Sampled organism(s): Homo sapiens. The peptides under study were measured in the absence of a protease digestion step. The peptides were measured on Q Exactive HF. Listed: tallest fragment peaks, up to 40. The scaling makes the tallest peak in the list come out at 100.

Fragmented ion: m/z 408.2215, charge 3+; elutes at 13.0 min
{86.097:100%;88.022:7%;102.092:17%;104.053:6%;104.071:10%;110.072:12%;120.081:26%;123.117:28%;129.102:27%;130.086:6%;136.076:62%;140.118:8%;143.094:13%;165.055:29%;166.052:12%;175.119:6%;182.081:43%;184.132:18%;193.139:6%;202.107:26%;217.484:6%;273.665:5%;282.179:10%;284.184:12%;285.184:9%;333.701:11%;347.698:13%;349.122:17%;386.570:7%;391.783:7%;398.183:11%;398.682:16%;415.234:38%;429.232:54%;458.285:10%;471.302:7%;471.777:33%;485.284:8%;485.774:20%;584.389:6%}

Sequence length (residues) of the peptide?
9 amino acid residues.

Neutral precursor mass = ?
The value is 1221.643 Da, the product of (m/z − 1.00728) and 3.

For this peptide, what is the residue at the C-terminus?
It is tyrosine (Y).

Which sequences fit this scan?
RRLHMYIAY (0.99)

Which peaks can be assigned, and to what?
y1 at 182.08 | b4++ at 282.18 | b5++ at 347.70 | b6++ at 429.23 | b7++ at 485.77 | b4-NH3++ at 273.67 | immonium L/I at 86.10 | immonium M at 104.05 | immonium H at 110.07 | immonium Y at 136.08